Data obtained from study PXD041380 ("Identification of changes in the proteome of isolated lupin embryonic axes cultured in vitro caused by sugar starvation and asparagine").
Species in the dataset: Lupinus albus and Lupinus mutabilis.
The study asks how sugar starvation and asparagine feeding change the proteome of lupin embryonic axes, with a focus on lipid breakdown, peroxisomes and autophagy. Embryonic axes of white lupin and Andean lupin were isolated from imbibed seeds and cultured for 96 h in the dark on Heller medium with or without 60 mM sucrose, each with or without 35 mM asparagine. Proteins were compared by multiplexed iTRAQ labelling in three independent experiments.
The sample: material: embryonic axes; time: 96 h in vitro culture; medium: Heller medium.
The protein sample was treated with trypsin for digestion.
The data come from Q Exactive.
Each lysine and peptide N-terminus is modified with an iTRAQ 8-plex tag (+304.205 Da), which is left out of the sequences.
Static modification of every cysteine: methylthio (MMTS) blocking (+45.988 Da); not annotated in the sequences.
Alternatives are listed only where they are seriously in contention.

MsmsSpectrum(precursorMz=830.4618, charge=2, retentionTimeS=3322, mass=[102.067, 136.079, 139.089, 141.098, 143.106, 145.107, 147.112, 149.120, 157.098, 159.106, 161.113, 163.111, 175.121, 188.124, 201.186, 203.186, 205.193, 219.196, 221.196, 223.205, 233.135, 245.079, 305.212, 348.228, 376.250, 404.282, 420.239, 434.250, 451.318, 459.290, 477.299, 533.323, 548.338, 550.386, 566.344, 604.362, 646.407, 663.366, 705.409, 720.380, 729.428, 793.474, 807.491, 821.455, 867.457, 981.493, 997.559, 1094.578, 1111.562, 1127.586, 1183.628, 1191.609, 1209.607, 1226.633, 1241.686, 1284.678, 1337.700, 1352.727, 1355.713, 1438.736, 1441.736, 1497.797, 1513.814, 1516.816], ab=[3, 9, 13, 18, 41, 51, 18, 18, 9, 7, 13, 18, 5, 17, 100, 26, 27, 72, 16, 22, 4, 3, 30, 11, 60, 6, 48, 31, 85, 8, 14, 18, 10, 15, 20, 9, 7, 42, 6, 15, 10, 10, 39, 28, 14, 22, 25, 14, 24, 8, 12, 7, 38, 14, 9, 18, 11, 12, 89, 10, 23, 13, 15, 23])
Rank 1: unknown
Observed mass: 1658.909 Da